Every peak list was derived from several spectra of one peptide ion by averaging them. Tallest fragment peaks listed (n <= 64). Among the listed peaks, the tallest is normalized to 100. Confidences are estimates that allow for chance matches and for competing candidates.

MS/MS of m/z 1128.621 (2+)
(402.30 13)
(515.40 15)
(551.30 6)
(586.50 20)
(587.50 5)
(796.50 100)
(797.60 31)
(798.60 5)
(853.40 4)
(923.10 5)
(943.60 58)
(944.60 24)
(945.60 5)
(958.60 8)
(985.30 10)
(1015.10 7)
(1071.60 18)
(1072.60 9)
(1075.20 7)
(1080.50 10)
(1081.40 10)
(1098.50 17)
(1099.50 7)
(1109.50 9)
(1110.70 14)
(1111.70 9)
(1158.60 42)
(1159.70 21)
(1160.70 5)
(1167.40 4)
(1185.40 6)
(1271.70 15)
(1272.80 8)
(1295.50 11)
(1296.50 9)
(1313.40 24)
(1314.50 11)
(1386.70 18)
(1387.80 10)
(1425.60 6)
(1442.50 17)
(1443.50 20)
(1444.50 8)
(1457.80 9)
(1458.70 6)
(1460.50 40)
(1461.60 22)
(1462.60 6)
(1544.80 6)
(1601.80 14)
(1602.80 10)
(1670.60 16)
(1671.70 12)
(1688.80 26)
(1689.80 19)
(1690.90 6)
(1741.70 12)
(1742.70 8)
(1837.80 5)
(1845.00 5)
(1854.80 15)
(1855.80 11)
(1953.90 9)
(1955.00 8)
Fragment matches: 402.30 -> y3; 515.40 -> y4; 586.50 -> y5; 796.50 -> y7; 943.60 -> y8; 1071.60 -> y9; 1158.60 -> y10; 1271.70 -> y11; 1386.70 -> y12; 1457.80 -> y13; 1544.80 -> y14; 1601.80 -> y15; 1688.80 -> y16; 1845.00 -> y18; 923.10 -> y18(2+); 958.60 -> y19(2+); 1015.10 -> y20(2+); 985.30 -> b11; 1098.50 -> b12; 1185.40 -> b13; 1313.40 -> b14; 1460.50 -> b15; 1741.70 -> b18; 1854.80 -> b19; 1953.90 -> b20; 551.30 -> b6-NH3; 853.40 -> b10-NH3; 1080.50 -> b12-H2O; 1081.40 -> b12-NH3; 1167.40 -> b13-H2O; 1295.50 -> b14-H2O; 1837.80 -> b19-NH3; 587.50 -> y5 13C; 797.60 -> y7 13C; 944.60 -> y8 13C; 1072.60 -> y9 13C; 1099.50 -> b12 13C; 1159.70 -> y10 13C; 1272.80 -> y11 13C; 1296.50 -> b14-H2O 13C; 1314.50 -> b14 13C; 1387.80 -> y12 13C; 1458.70 -> y13 13C; 1461.60 -> b15 13C; 1602.80 -> y15 13C; 1689.80 -> y16 13C; 1742.70 -> b18 13C; 1855.80 -> b19 13C; 1955.00 -> b20 13C
First choice: LNLAGVSGSADLSQFPIALVQR
Est. probability: 0.99
Calculated mass: 2255.2274 Da; Explained intensity: 84%; Protein: Vitamin B12 transporter BtuB (btuB, P06129); Species: Escherichia coli

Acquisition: The material is from Escherichia coli. The data were collected using CID fragmentation. Low-resolution MS/MS; allow 0.5 m/z on fragment masses.